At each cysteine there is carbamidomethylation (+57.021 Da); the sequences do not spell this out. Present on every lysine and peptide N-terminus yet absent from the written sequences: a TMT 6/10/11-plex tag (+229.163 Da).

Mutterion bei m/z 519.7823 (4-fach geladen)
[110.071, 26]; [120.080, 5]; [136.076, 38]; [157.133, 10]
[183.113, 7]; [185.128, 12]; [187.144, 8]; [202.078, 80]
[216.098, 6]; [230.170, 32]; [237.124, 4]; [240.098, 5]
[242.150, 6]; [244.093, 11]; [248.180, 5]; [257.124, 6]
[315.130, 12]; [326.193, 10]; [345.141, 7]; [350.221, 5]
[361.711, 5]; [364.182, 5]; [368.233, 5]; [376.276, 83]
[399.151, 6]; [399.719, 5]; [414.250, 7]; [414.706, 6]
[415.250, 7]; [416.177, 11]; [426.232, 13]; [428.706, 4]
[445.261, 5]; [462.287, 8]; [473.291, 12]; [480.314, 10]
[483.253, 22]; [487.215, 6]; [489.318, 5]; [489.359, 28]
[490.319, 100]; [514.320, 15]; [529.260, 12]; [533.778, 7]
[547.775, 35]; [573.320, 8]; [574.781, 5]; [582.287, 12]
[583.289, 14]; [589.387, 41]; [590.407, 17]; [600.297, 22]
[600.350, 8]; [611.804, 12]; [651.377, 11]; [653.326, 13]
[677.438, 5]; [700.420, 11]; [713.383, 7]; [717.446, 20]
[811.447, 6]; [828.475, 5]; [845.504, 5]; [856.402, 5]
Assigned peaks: H immonium (110.07); Y immonium (136.08); cleaved tag (230.17); internal-AEN (315.13); b4^2+ (326.19); b5^2+ (361.71); y4-18^2+ (368.23); y1 (376.28); b2 (415.25); b6^2+ (426.23); b7^2+ (483.25); y2 (489.36); b3 (514.32); b8^2+ (547.78); b9-17^2+ (574.78); b9^2+ (583.29); y3 (590.41); b10^2+ (611.80); b4 (651.38); b11-18^2+ (653.33)
Hits:
1. NAVHAENEAGTYTLK [near certain, 99%]
Modifications: only the fixed ones
Mass error: -2.5 ppm
Intensity explained: 43%
Bond coverage: 12 of 14
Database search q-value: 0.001

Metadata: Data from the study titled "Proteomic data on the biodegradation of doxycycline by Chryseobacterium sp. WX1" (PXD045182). Species sampled: Chryseobacterium sp. P567. Experimental condition: strain: WX1; material: cells; time: 24 h; medium: doxycycline degradation medium. Protease: trypsin. Tandem mass spectra were obtained on Orbitrap Exploris 480 by means of HCD fragmentation.